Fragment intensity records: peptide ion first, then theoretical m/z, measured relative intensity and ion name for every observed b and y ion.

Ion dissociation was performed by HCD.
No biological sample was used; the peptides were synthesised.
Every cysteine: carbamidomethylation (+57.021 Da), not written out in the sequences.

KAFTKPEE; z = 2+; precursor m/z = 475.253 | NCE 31
374.1558/100 y3
821.4039/71 y7
750.3668/52 y6
502.2508/33 y4
603.2985/23 y5
576.3504/15 b5
448.2554/13 b4
148.0604/10 y1
200.1394/10 b2
277.1030/8 y2
347.2078/6 b3
401.7265/6 b7(2+)
337.2052/4 b6(2+)

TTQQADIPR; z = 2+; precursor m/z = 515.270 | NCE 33
699.3784/100 y6
571.3198/86 y5
827.4370/74 y7
272.1717/69 y2
385.2558/63 y3
500.2827/42 y4
203.1026/24 b2
459.2198/5 b4
414.2221/4 y7(2+)
928.4847/4 y8
331.1612/3 b3
464.7460/2 y8(2+)
530.2569/2 b5
645.2839/2 b6

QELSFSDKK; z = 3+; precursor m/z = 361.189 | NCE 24
477.2667/100 y4
356.1872/85 y6(2+)
275.2078/56 y2
412.7292/35 y7(2+)
624.3351/32 y5
711.3672/32 y6
312.6712/23 y5(2+)
239.1370/20 y4(2+)
390.2347/20 y3
138.1075/12 y2(2+)
147.1128/12 y1
258.1085/5 b2
458.2245/5 b4
371.1925/4 b3
195.6210/1 y3(2+)
824.4512/1 y7

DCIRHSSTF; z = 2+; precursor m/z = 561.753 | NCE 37
166.0863/100 y1
545.2501/94 b4
385.1741/93 b6(2+)
341.6581/77 b5(2+)
276.0649/71 b2
682.3090/69 b5
267.1339/63 y2
428.6902/46 b7(2+)
734.3580/37 y6
847.4421/37 y7
769.3410/31 b6
856.3730/29 b7
479.2140/12 b8(2+)
504.2400/12 y8(2+)
957.4207/8 b8
578.2569/7 y5

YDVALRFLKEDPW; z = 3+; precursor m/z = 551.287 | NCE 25
687.3824/100 y11(2+)
744.8959/69 y12(2+)
637.8482/46 y10(2+)
279.0975/44 b2
302.1499/34 y2
675.8563/13 b11(2+)
602.3297/12 y9(2+)
205.0972/5 y1
378.1660/5 b3
724.3826/4 b12(2+)
417.1768/3 y3
545.7877/3 y8(2+)
674.3144/2 y5
359.6978/1 b6(2+)

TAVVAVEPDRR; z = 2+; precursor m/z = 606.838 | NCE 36
272.1605/100 b3
173.0921/97 b2
331.2201/73 y2
175.1190/60 y1
471.2618/35 y8(2+)
842.4479/33 y7
442.2660/31 b5
543.2997/26 y4
371.2289/21 b4
520.7960/21 y9(2+)
771.4108/14 y6
941.5163/14 y8
672.3423/13 y5
421.7276/12 y7(2+)
556.3146/8 y10(2+)
336.6748/6 y5(2+)
1038.5579/6 b10
386.2090/5 y6(2+)
670.3770/5 b7

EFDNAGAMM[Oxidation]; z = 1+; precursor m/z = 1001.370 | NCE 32
297.0937/100 y2
166.0532/98 y1
425.1523/29 y4
496.1894/17 y5
577.2253/17 b5
368.1308/15 y3
392.1452/9 b3
705.2839/9 b7
277.1183/5 b2
506.1881/5 b4
634.2467/5 b6
836.3243/4 b8

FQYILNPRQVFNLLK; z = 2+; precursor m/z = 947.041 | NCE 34
276.1343/100 b2
439.1976/69 b3
1114.6731/32 y9
260.1969/30 y2
1228.7161/26 y10
147.1128/24 y1
1341.8002/24 y11
552.2817/23 b4
809.4774/16 y13(2+)
760.9041/14 b12(2+)
373.2809/11 y3
817.4461/11 b13(2+)
1520.8009/11 b12
1259.6896/10 b10
1454.8842/10 y12
1617.9475/10 y13
487.3239/9 y4
634.3923/8 y5
665.3657/7 b5
1406.7579/7 b11
1633.8849/7 b13
630.3484/6 b10(2+)
703.8826/6 b11(2+)
727.9457/6 y12(2+)
873.9882/6 b14(2+)
779.4086/5 b6
1032.5625/5 b8
1160.6211/4 b9
1746.9690/4 b14
614.8617/3 y10(2+)
671.4037/3 y11(2+)
873.5067/3 y14(2+)
580.8142/2 b9(2+)
733.4607/2 y6

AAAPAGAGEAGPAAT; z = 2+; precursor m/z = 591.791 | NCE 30
143.0815/100 b2
824.3897/96 b11
214.1186/83 b3
120.0655/75 y1
510.2671/74 b7
191.1026/72 y2
439.2299/55 b6
359.1925/51 y4
992.4796/34 b13
416.2140/32 y5
969.4636/30 y12
311.1714/25 b4
382.2085/25 b5
696.3311/23 b9
673.3151/21 y8
767.3682/21 b10
487.2511/15 y6
567.2885/9 b8
921.4424/9 b12
801.3737/8 y10
1063.5167/8 b14
744.3522/4 y9

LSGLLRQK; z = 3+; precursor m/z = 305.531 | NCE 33
147.1128/100 y1
544.3566/86 y4
431.2725/31 y3
258.1448/21 b3
714.4621/21 y6
657.4406/16 y5
201.1234/12 b2
640.4141/9 b6
357.7347/8 y6(2+)
272.6819/7 y4(2+)
329.2239/6 y5(2+)
320.7107/5 b6(2+)